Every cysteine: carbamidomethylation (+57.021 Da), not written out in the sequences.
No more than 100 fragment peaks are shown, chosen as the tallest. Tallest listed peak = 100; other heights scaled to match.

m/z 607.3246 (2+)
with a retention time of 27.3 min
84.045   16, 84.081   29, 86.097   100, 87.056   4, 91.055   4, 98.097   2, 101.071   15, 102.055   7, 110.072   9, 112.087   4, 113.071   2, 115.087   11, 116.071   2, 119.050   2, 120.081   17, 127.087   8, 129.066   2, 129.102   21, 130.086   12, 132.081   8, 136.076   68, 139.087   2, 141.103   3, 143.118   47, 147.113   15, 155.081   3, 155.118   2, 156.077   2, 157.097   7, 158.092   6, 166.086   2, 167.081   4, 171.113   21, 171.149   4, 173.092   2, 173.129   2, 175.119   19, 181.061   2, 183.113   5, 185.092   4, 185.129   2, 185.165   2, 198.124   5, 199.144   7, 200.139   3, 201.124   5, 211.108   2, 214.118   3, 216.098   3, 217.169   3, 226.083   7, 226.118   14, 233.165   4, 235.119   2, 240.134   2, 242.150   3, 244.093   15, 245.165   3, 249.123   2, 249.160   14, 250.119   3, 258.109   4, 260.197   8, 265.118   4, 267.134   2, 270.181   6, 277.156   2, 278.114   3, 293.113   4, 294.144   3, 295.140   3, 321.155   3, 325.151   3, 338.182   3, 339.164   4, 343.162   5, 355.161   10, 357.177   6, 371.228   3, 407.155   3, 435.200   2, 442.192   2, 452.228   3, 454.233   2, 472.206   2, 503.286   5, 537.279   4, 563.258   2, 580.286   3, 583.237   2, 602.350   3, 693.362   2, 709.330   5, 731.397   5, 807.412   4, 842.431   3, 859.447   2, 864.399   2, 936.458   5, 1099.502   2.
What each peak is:
immonium E-H2O 84.045
immonium K-NH3 84.081
immonium L/I 86.097
immonium N 87.056
immonium Q 101.071
immonium E 102.055
y1-H2O+ 129.102
y1-NH3+ 130.086
a2+ 143.118
y1+ 147.113
b2+ 171.113
b3-H2O+ 240.134
y2+ 260.197
int EVN-H2O 325.151
int QEV-H2O 339.164
int EVN 343.162
int PQE 355.161
int QEV 357.177
y3-H2O+ 371.228
int SPQE 442.192
int PQEV 454.233
int EVNE 472.206
y4+ 503.286
y5+ 602.350
b7-H2O+ 693.362
y6+ 731.397
y7-NH3+ 842.431
y7+ 859.447
Best candidate: GLSPQEVNELK (probable, 95%)
PTMs: none | Molecular formula: C52H88N14O19 | Theoretical neutral mass: 1212.6350 Da | Backbone bonds with an ion: 7 of 10 | Observed mass: 1212.635 Da | Cleavage: one end was not made by the enzyme

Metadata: The peptides result from digestion with trypsin. Spectra were acquired by HCD fragmentation.